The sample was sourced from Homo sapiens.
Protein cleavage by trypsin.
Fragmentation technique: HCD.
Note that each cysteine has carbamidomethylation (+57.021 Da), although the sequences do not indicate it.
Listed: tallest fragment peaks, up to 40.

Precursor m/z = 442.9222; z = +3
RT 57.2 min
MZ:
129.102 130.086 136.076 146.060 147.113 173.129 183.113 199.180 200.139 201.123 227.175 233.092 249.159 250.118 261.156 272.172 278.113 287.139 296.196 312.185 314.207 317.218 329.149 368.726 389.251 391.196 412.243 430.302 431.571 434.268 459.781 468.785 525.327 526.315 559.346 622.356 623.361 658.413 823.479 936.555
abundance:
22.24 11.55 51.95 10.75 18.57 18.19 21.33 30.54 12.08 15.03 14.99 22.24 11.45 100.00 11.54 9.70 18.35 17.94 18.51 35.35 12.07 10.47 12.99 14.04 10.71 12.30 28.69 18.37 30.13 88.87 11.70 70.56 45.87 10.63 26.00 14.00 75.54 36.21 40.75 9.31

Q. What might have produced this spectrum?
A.
#1 NYLLSLPHKNK (99%)

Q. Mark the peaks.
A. y1-H2O 129.10, y1-NH3 130.09, imm Y 136.08, y1 147.11, LS-CO internal 173.13, LS-H2O internal 183.11, LL-CO internal 199.18, LS internal 201.12, LL internal 227.18, a2 250.12, y2 261.16, b2 278.11, LLS-H2O internal 296.20, y5²⁺ 312.19, LLS internal 314.21, y6²⁺ 368.73, y3 389.25, b3 391.20, y7²⁺ 412.24, y8-H2O²⁺ 459.78, y8²⁺ 468.79, y9²⁺ 525.33, y4 526.32, y5 623.36, y7 823.48, y8 936.56

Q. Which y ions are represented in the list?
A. y1, y2, y3, y4, y5, y6, y7, y8 and y9.

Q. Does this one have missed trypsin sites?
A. 1, on the C-terminal side of K9.

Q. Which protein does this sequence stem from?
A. Mitogen-activated protein kinase 1 (MAPK1, P28482), residues 262 to 272.